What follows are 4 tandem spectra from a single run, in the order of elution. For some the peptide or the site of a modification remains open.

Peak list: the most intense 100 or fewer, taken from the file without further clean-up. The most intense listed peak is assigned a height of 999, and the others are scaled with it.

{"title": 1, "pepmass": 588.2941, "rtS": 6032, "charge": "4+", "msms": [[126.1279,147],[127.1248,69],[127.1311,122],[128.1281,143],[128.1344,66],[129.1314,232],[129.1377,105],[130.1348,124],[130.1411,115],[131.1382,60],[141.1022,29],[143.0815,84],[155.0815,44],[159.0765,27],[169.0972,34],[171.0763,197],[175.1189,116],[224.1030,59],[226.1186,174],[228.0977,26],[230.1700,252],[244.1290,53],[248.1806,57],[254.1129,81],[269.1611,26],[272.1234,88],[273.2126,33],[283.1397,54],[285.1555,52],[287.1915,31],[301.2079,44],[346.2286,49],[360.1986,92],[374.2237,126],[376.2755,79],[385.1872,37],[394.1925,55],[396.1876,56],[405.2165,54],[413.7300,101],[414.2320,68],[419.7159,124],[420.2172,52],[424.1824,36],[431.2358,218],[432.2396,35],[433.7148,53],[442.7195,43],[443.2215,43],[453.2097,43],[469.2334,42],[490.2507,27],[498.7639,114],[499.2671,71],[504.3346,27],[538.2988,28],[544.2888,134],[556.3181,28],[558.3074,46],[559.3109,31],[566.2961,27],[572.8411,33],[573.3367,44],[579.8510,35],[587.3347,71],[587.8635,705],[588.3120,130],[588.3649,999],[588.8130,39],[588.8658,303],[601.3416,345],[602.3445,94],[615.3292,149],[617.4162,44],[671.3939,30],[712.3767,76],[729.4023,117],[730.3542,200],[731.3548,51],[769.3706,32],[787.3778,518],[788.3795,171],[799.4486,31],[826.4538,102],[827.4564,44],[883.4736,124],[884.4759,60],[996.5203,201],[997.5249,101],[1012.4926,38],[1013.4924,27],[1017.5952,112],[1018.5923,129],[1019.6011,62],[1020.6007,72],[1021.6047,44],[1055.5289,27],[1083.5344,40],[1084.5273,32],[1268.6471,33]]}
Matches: {"(+229.16)-GSP(+15.99)GADGPAGAP(+15.99)GTP(+15.99)GPQGIAGQR": "moderate"}
Assignments:
mz,ion
175.12,y1
360.20,y3
431.24,y4
601.34,y6
729.40,y7
826.45,y8
413.73,y8^2
883.47,y9
996.52,y10
498.76,y10^2
287.19,b1
374.22,b2
544.29,b4
615.33,b5
730.35,b6
787.38,b7
1012.49,b10
1083.53,b11
712.38,y7-NH3
405.22,y8-NH3^2
490.25,y10-NH3^2
769.37,b7-H2O
346.23,a2
587.33,a5
1055.53,a11
141.10,int(PA-CO)
143.08,int(P(+15.99)G-CO)
155.08,int(GP)
159.08,int(GT)
169.10,int(PA)
171.08,int(P(+15.99)G)
226.12,int(PQ)
254.11,int(P(+15.99)GT-H2O)
272.12,int(P(+15.99)GT)
283.14,int(GPQ)
396.19,int(P(+15.99)GPQ)
453.21,int(P(+15.99)GPQG)
566.30,int(P(+15.99)GPQGI)
230.17,tag ion
126.13,reporter
127.12,reporter
127.13,reporter
128.13,reporter
128.13,reporter
129.13,reporter
129.14,reporter
130.13,reporter
130.14,reporter
131.14,reporter
414.23,y8^2 isotope
432.24,y4 isotope
499.27,y10^2 isotope
602.34,y6 isotope
731.35,b6 isotope
788.38,b7 isotope
827.46,y8 isotope
884.48,y9 isotope
997.52,y10 isotope
1013.49,b10 isotope

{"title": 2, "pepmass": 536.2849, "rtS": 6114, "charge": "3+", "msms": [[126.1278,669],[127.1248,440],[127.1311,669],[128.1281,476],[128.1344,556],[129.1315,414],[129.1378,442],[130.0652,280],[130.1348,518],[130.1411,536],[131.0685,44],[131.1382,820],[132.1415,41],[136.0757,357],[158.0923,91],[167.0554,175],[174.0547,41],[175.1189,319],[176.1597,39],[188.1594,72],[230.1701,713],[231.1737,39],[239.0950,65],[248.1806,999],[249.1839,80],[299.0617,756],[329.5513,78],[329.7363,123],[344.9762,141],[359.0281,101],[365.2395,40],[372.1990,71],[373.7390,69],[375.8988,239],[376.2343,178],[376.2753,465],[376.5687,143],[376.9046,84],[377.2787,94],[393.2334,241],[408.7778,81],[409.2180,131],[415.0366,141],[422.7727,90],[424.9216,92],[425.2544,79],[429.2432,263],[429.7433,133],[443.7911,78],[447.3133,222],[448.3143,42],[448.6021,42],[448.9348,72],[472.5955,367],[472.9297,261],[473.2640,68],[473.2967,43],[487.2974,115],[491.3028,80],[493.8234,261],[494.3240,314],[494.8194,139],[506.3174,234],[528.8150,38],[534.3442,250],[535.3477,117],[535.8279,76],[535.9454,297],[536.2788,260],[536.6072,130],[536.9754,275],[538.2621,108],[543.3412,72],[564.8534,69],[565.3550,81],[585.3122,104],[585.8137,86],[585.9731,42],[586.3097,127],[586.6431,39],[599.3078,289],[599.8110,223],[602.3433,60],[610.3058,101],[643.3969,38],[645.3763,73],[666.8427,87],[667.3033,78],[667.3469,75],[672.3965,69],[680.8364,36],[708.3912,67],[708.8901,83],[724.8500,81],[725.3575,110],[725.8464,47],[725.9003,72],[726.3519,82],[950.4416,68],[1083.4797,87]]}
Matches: {"(+229.16)-YIYNREEYAR via the M+1 peak": "high"}
Modified residues: a TMT 6/10/11-plex tag on the N-terminus
Calculated monoisotopic mass: 1604.8150 Da
Bonds covered: 7 of 9
Assignments:
mz,ion
175.12,y1
409.22,y3
538.26,y4
667.30,y5
393.23,b1
506.32,b2
599.31,b7^2
680.84,b8^2
158.09,y1-NH3
1083.48,y8-NH3
365.24,a1
535.95,p^3
136.08,Y immonium
230.17,tag ion
126.13,reporter
127.12,reporter
127.13,reporter
128.13,reporter
128.13,reporter
129.13,reporter
129.14,reporter
130.13,reporter
130.14,reporter
131.14,reporter
132.14,reporter isotope
231.17,tag ion isotope
536.28,p^3 isotope
599.81,b7^2 isotope

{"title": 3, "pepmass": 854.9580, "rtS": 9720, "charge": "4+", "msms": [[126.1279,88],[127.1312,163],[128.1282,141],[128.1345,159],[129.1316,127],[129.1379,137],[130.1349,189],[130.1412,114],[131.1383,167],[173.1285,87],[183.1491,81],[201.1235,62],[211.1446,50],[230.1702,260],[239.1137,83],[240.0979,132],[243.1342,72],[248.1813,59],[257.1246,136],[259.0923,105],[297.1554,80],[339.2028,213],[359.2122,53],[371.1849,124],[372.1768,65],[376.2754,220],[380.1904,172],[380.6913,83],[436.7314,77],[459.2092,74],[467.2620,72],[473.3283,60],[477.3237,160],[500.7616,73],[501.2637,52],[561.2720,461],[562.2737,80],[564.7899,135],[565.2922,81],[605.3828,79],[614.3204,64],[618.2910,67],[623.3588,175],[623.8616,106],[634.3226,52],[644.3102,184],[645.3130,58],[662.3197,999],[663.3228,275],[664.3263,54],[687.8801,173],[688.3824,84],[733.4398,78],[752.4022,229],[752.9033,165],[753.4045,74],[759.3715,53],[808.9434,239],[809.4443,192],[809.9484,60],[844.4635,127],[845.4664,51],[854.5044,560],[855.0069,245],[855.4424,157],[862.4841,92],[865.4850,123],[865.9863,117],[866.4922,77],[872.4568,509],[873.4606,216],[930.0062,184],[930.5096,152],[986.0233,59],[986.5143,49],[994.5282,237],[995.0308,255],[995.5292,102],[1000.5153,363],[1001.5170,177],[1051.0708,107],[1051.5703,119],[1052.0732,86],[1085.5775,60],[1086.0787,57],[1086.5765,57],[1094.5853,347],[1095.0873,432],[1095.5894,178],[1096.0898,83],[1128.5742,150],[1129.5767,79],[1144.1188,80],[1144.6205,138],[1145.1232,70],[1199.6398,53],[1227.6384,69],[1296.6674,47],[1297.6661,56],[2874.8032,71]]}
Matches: {"(+229.16)-ESDTPLQQVSIEEILEEQRVEQQTK(+229.16) via the M+2 peak": "very high"}
Modified residues: a TMT 6/10/11-plex tag on the N-terminus and a TMT 6/10/11-plex tag on K25
Calculated monoisotopic mass: 3413.7932 Da
Bonds covered: 21 of 24
Assignments:
mz,ion
376.28,y1
477.32,y2
605.38,y3
733.44,y4
862.48,y5
623.36,y8^2
687.88,y9^2
752.40,y10^2
808.94,y11^2
865.49,y12^2
930.01,y13^2
994.53,y14^2
1051.07,y15^2
1094.59,y16^2
1144.12,y17^2
359.21,b1
561.27,b3
662.32,b4
759.37,b5
872.46,b6
1000.52,b7
1128.57,b8
1227.64,b9
986.02,y14-NH3^2
1085.58,y16-H2O^2
1199.64,y18-NH3^2
644.31,b4-H2O
1296.67,b10-H2O
634.32,a4
844.46,a6
173.13,int(SI-CO)
183.15,int(PL-CO)
201.12,int(SI)
211.14,int(PL)
243.13,int(IE)
257.12,int(QQ)
259.09,int(EE)
339.20,int(PLQ)
372.18,int(IEE)
459.21,int(SIEE)
467.26,int(PLQQ)
230.17,tag ion
126.13,reporter
127.13,reporter
128.13,reporter
128.13,reporter
129.13,reporter
129.14,reporter
130.13,reporter
130.14,reporter
131.14,reporter
562.27,b3 isotope
623.86,y8^2 isotope
645.31,b4-H2O isotope
663.32,b4 isotope
664.33,b4 2nd isotope
688.38,y9^2 isotope
752.90,y10^2 isotope
753.40,y10^2 2nd isotope
809.44,y11^2 isotope
809.95,y11^2 2nd isotope
845.47,a6 isotope
865.99,y12^2 isotope
866.49,y12^2 2nd isotope
873.46,b6 isotope
930.51,y13^2 isotope
995.03,y14^2 isotope
995.53,y14^2 2nd isotope
1001.52,b7 isotope
1051.57,y15^2 isotope
1052.07,y15^2 2nd isotope
1086.08,y16-H2O^2 isotope
1086.58,y16-H2O^2 2nd isotope
1095.09,y16^2 isotope
1095.59,y16^2 2nd isotope
1096.09,y16^2 3rd isotope
1129.58,b8 isotope
1144.62,y17^2 isotope
1145.12,y17^2 2nd isotope
1297.67,b10-H2O isotope

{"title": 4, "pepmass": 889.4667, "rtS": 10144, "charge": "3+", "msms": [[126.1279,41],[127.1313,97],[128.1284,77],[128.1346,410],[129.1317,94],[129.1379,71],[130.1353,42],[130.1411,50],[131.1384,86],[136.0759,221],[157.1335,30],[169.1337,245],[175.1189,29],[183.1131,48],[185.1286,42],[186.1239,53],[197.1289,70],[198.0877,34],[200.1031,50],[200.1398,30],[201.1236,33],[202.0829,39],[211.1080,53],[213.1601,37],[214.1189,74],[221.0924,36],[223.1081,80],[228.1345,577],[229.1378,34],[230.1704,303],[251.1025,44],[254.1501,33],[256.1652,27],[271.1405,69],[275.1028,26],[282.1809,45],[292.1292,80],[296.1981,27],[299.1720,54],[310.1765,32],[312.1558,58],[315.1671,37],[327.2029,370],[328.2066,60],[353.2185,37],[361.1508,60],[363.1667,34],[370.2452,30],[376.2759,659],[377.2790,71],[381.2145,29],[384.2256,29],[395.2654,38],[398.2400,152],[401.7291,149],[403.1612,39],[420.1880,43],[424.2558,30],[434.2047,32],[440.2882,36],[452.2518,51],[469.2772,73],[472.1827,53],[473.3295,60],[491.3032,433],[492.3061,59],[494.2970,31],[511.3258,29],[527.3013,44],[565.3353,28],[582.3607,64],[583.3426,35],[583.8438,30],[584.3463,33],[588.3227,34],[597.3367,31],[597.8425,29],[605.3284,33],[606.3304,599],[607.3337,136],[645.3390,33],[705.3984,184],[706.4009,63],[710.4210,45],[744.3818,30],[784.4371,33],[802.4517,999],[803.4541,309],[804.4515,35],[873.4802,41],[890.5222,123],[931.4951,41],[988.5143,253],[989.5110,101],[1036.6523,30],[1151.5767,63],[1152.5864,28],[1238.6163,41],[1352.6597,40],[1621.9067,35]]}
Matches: {"INVLAAQYQSLLNSYGEPVDDK(+229.16)": "very high"}
Modified residues: a TMT 6/10/11-plex tag on K22
Calculated monoisotopic mass: 2665.3802 Da
Bonds covered: 17 of 21
Assignments:
mz,ion
376.28,y1
491.30,y2
606.33,y3
705.40,y4
802.45,y5
401.73,y5^2
931.50,y6
988.51,y7
1151.58,y8
1238.62,y9
1352.66,y10
228.13,b2
327.20,b3
440.29,b4
511.33,b5
582.36,b6
710.42,b7
873.48,b8
588.32,y3-H2O
784.44,y5-H2O
211.11,b2-NH3
310.18,b3-NH3
494.30,b5-NH3
565.34,b6-NH3
200.14,a2
157.13,int(LA-CO)
169.13,int(PV-CO)
183.11,int(SL-H2O)
185.13,int(LA)
186.12,int(NV-CO)
197.13,int(PV)
200.10,int(AQ)
201.12,int(SL)
202.08,int(NS)
213.16,int(VL)
214.12,int(NV)
221.09,int(YG)
223.11,int(SY-CO)
251.10,int(SY)
256.17,int(LAA)
271.14,int(AAQ)
292.13,int(QY)
312.16,int(PVD)
315.17,int(LNS)
363.17,int(AQY)
384.23,int(LAAQ)
398.24,int(NVLA)
420.19,int(QYQ)
434.20,int(AAQY)
136.08,Y immonium
230.17,tag ion
126.13,reporter
127.13,reporter
128.13,reporter
128.13,reporter
129.13,reporter
129.14,reporter
130.14,reporter
130.14,reporter
131.14,reporter
229.14,b2 isotope
328.21,b3 isotope
377.28,y1 isotope
492.31,y2 isotope
607.33,y3 isotope
706.40,y4 isotope
803.45,y5 isotope
804.45,y5 2nd isotope
989.51,y7 isotope
1152.59,y8 isotope

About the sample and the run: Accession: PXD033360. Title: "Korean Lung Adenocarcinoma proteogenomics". Sample organism: Homo sapiens. Sample details: material: lung tissue; clinical group: never-smoker lung adenocarcinoma without EGFR or ALK alteration; extract: tryptic peptides, high-pH reversed-phase fraction, global proteome; fraction: 15. The peptides result from digestion with trypsin. Acquisition: HCD on Q Exactive.